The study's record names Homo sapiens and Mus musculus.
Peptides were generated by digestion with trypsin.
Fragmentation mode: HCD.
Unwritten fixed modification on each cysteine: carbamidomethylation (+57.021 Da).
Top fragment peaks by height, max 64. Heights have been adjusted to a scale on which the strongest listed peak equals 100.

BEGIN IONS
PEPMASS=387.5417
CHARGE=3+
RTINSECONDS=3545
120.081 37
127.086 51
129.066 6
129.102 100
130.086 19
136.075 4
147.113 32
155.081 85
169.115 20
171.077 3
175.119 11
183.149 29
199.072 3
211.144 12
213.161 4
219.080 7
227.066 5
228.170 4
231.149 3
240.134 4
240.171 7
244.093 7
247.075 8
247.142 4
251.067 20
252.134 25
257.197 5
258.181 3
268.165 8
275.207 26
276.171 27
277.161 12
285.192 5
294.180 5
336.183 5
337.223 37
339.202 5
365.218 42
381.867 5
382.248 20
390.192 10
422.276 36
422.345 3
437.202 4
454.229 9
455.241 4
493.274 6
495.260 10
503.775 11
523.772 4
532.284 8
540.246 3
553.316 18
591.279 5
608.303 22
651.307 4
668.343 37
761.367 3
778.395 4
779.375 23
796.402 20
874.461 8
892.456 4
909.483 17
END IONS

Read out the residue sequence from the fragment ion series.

The precursor, m/z 387.5417 with charge state 3+, has neutral mass 1159.603 Da.

Stepping through the y ions from the C-terminus, beginning from water plus a proton (19.018):
y1 147.113: +128.095 = K
y2 275.207: +128.094 = K
y3 422.276: +147.069 = F
y4 553.316: +131.040 = M
y5 668.343: +115.027 = D
y6 796.402: +128.059 = Q
y7 909.483: +113.081 = L/I
How far from the last y ion to MH+? 251.13 = an unread stretch

From the N-terminus, the b series, with one proton (1.007) as its origin:
b2 155.081: +154.074 = a gap that may be G + P (this step gives no order)
b3 252.134: +97.053 = P
b4 365.218: +113.084 = L/I
b5 493.274: +128.056 = Q
b6 608.303: +115.029 = D

Combined: [154.074]PLQDMFKK. These steps give only the mass of each gap. I and L are not distinguished.

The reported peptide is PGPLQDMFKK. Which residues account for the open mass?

154.074 = PG (calculated 154.074)
Its calculated mass is 1159.606 Da, and the precursor gives 1159.603.

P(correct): 99%
Fragment assignments: 147.113 (y1) | 275.207 (y2) | 422.276 (y3) | 553.316 (y4) | 277.161 (y4^2+) | 668.343 (y5) | 796.402 (y6) | 909.483 (y7) | 503.775 (y8^2+) | 336.183 (y8^3+) | 532.284 (y9^2+) | 155.081 (b2) | 252.134 (b3) | 365.218 (b4) | 493.274 (b5) | 608.303 (b6) | 129.102 (y1-H2O) | 130.086 (y1-NH3) | 257.197 (y2-H2O) | 258.181 (y2-NH3) | 778.395 (y6-H2O) | 779.375 (y6-NH3) | 390.192 (y6-NH3^2+) | 892.456 (y7-NH3) | 495.260 (y8-NH3^2+) | 523.772 (y9-NH3^2+) | 591.279 (b6-NH3) | 127.086 (a2) | 337.223 (a4) | 381.867 (precursor-NH3^3+) | 183.149 (int(PL-CO)) | 211.144 (int(PL)) | 219.080 (int(DM-CO)) | 244.093 (int(QD)) | 247.075 (int(DM)) | 268.165 (int(GPL)) | 276.171 (int(FK)) | 339.202 (int(PLQ)) | 454.229 (int(PLQD)) | 120.081 (immonium F)